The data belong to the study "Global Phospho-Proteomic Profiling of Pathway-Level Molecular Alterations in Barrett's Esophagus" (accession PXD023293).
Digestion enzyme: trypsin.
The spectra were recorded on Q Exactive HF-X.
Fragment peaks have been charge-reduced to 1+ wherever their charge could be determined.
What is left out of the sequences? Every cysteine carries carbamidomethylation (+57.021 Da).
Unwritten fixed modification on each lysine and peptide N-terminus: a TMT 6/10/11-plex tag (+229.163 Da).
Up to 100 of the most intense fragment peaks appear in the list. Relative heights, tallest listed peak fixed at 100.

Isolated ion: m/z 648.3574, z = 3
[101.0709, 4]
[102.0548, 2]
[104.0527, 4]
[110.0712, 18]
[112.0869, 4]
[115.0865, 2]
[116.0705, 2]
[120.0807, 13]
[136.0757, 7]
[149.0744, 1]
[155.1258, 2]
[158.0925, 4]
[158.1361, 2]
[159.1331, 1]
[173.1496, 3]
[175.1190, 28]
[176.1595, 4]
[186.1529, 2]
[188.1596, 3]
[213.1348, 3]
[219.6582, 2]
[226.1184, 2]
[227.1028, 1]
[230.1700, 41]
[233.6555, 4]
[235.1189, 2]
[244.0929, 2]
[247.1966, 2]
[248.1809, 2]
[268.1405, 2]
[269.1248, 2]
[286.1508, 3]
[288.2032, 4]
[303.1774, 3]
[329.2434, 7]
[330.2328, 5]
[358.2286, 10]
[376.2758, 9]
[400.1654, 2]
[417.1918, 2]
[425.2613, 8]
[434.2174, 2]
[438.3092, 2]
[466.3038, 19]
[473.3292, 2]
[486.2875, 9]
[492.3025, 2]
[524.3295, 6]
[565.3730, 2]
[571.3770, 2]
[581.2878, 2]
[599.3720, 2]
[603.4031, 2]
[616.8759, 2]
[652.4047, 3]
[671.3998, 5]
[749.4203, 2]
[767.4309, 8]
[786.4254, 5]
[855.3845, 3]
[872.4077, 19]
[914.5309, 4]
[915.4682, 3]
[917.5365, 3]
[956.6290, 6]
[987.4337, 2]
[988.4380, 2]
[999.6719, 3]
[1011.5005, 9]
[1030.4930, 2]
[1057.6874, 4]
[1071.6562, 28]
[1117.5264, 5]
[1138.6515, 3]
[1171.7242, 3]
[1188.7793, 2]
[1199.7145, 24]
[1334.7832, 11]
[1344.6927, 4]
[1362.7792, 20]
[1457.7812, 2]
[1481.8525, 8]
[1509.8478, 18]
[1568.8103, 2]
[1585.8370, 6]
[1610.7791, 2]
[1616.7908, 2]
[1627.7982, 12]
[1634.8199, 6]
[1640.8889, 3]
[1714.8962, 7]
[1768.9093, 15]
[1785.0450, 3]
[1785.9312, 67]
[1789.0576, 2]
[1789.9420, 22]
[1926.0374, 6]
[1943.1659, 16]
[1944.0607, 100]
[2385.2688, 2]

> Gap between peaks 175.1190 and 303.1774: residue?
The spacing of 128.0584 matches glutamine (Q), whose residue mass is 128.0586.

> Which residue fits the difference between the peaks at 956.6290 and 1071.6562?
The distance between the peaks is 115.0272, which fits the residue mass of aspartate (D), 115.0269.

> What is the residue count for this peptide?
Residues: 11.

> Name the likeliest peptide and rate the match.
{"QQLKDQYFMQR": "confident"}

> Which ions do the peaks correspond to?
230.1700 whole tag | 175.1190 y1 | 1071.6562 b5 | 1199.7145 b6 | 1362.7792 b7 | 872.4077 y6 | 1509.8478 b8 | 120.0807 immonium F | 1334.7832 a7 | 358.2286 b1 | 486.2875 b2 | 1481.8525 a8 | 136.0757 immonium Y | 956.6290 b4 | 1585.8370 y10 | 330.2328 a1 | 158.0925 y1-NH3 | 101.0709 immonium Q | 112.0869 immonium R-NH3 | 104.0527 immonium M | 1344.6927 y8 | 286.1508 y2-NH3 | 1640.8889 b9 | 855.3845 y6-NH3 | 303.1774 y2 | 1171.7242 a6 | 599.3720 b3 | 434.2174 y3 | 988.4380 y7+i | 987.4337 y7 | 417.1918 y3-NH3 | 1568.8103 y10-NH3 | 581.2878 y4 | 571.3770 a3 | 1457.7812 y9

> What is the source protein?
STE20-like serine/threonine-protein kinase (SLK, Q9H2G2), residues 1025 to 1035.

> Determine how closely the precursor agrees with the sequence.
Calculation gives m/z 648.3573, hence an error of +0.2 ppm.

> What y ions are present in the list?
y1, y2, y3, y4, y6, y7, y8, y9 and y10.